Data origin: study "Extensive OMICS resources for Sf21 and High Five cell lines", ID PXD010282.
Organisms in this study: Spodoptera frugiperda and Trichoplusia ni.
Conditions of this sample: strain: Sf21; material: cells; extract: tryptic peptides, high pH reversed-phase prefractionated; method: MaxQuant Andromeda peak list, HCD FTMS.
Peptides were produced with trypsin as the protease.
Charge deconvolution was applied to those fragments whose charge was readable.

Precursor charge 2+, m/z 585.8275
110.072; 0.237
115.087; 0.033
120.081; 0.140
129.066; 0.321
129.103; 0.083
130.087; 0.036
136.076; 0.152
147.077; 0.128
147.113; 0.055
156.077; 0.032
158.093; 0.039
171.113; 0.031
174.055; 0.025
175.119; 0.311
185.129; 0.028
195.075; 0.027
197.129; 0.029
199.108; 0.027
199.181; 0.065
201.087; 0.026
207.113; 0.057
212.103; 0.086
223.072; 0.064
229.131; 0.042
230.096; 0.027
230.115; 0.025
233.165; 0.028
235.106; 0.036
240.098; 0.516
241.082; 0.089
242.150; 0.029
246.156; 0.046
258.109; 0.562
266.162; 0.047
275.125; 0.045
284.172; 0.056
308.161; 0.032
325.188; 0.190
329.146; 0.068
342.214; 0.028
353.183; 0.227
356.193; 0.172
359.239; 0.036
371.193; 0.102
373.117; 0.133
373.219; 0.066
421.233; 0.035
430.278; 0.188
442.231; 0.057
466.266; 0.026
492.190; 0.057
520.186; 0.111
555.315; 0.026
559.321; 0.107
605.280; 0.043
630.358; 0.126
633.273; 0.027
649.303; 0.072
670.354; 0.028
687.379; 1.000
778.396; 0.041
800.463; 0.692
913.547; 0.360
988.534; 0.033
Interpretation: EQILGAEALAR (99%)
Modified residues: none
Calculated mass: 1169.6404 Da
Precursor mass error: +0.0 ppm
Intensity explained: 66%
Bond coverage: 9 of 10
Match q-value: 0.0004
Observed mass: 1169.640 Da
Stretches of unproven order: E1-Q2
Ion assignments: 175.12 (y1), 246.16 (y2), 359.24 (y3), 430.28 (y4), 559.32 (y5), 630.36 (y6), 687.38 (y7), 800.46 (y8), 913.55 (y9), 258.11 (b2), 371.19 (b3), 158.09 (y1-NH3), 229.13 (y2-NH3), 342.21 (y3-NH3), 670.35 (y7-NH3), 240.10 (b2-H2O), 241.08 (b2-NH3), 353.18 (b3-H2O), 466.27 (b4-H2O), 230.12 (a2), 129.07 (int. GA), 171.11 (int. LG), 185.13 (int. AL), 201.09 (int. AE), 242.15 (int. QI), 329.15 (int. GAEA)